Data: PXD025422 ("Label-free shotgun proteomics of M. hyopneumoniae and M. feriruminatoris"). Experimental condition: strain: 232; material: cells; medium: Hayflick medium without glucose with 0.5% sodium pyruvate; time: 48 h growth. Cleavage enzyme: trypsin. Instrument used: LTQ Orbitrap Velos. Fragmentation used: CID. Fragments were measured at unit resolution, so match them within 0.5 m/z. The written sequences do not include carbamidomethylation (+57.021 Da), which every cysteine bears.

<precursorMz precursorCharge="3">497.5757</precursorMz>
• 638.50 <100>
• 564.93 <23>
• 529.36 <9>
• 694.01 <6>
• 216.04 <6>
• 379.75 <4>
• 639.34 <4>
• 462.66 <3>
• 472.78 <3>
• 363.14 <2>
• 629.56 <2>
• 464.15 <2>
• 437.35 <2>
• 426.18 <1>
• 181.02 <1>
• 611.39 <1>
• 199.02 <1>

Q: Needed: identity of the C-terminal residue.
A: R, arginine.

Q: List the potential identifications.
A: SQFALADFNANHR - 99%

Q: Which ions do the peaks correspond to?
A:
638.50: y11++
564.93: y10++
529.36: y9++
216.04: b2+
379.75: y6++
472.78: y8++
363.14: b3+

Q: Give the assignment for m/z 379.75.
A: Ion y6++ is the peak at m/z 379.75: the last 6 residues (FNANHR), charge 2+.

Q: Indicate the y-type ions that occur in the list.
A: y6, y8, y9, y10 and y11.

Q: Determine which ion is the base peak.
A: m/z 638.50 = y11++; the last 11 residues (FALADFNANHR), charge 2+.